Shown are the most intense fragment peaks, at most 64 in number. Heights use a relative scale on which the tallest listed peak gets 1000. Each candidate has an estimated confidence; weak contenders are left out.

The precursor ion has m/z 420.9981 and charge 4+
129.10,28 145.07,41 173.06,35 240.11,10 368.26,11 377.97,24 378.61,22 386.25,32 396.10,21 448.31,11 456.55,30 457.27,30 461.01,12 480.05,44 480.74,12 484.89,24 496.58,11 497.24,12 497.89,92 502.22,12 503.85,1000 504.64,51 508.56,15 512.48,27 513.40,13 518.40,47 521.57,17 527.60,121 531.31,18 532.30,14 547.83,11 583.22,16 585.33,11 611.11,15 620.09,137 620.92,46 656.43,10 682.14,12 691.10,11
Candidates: {"TAAAKPAGK[+57.0215]TAAAKPAAK": 0.50, "TAAAK[+57.0215]PAGKTAAAKPAAK": 0.10, "[+57.0215]-TAAAKPAGKTAAAKPAAK": 0.10}
Peak identities (first sequence):
386.25 y4
620.09 y13 2+
456.55 y14 3+
480.05 y15 3+
503.85 y16 3+
173.06 b2
129.10 y1-H2O
497.89 y16-H2O 3+
527.60 y17 3+ or y11-NH3 2+

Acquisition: The sample comes from Pseudomonas putida KT2440. Sample conditions: strain: KT2440; material: soluble cell lysate, Ni-Sepharose eluate; treatment: His6-PhaF bait pull-down; medium: M63 nitrogen-limited minimal medium with 15 mM sodium octanoate; time: 24 hours; extract: Ni-Sepharose affinity elution. The protease used was trypsin. Which instrument and fragmentation? LTQ Orbitrap Velos and CID. MS2 resolution: low (0.5 m/z tolerance).